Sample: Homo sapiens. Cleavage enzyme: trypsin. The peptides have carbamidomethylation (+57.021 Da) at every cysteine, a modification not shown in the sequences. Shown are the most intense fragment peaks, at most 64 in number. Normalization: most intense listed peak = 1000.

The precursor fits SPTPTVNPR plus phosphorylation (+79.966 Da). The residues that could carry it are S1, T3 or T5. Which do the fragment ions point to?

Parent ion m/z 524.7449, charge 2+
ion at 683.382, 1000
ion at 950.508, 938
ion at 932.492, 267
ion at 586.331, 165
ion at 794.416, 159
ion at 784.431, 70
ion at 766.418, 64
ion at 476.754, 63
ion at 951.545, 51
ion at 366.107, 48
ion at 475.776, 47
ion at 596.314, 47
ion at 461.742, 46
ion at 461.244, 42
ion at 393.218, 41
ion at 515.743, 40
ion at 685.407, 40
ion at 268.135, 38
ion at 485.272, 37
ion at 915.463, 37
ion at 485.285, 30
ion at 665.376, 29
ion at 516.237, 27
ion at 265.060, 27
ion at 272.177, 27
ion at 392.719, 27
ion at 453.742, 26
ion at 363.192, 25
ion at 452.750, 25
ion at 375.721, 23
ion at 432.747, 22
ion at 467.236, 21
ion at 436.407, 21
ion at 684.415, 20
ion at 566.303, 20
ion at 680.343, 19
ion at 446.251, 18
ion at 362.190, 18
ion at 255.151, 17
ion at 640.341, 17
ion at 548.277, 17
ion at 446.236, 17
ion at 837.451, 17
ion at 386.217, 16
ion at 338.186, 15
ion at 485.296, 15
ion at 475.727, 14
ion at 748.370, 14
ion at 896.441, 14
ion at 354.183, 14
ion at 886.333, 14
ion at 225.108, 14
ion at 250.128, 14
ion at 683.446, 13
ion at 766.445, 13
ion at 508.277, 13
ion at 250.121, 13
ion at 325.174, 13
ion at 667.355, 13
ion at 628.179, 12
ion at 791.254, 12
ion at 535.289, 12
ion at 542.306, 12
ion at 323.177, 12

Checked against b2 at 265.060, y7^2 at 392.719 and y7 at 784.431: S1 fits, no fit for T3. With the modification on S1 there is a fit to y5 at 586.331, y6 at 683.382 and y7 at 784.431; with it on T5 there is not. It sits on S1: S(+79.97)PTPTVNPR.

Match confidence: confident, 99%
Peak identities: 265.060 -> b2 | 272.177 -> y2 | 366.107 -> b3 | 386.217 -> y3 | 392.719 -> y7^2 | 485.285 -> y4 | 515.743 -> prec-H2O^2 | 516.237 -> prec-NH3^2 | 586.331 -> y5 | 665.376 -> y6-H2O | 683.382 -> y6 | 766.418 -> y7-H2O | 784.431 -> y7